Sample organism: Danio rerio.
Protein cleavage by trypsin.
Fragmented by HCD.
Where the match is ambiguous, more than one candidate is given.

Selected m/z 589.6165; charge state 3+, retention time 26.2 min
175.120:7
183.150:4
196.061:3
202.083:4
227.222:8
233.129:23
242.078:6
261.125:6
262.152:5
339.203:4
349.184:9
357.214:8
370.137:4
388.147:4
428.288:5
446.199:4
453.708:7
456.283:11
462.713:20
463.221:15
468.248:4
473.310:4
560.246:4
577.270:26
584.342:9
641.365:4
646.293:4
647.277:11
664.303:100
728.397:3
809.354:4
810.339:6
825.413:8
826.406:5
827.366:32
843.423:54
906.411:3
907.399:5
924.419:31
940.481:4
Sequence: KVEVQGSDPYSNNSSR
Chance of being right: 0.99
Runners-up: -
Mods: none
Elemental formula: C72H115N23O29
Theoretical neutral mass: 1765.8231 Da
Share of listed intensity explained: 89%
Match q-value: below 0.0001
Protein: YTH domain-containing family protein 2 (ythdf2, E7F1H9)
Protein's organism: Danio rerio
Order taken from the database: K1-E3
Annotation: 175.120: y_1, 202.083: int SN, 233.129: int PY-CO, 261.125: int PY, 262.152: y_2, 339.203: b_3-H2O, 349.184: y_3, 357.214: b_3, 388.147: int QGSD, 428.288: a_4, 446.199: y_4-NH3, 453.708: y_8-H2O++, 456.283: b_4, 462.713: y_8++, 560.246: y_5-NH3, 577.270: y_5, 584.342: b_5, 641.365: b_6, 646.293: y_6-H2O, 647.277: y_6-NH3, 664.303: y_6, 728.397: b_7, 809.354: y_7-H2O, 810.339: y_7-NH3, 825.413: b_8-H2O, 827.366: y_7, 843.423: b_8, 906.411: y_8-H2O, 907.399: y_8-NH3, 924.419: y_8, 940.481: b_9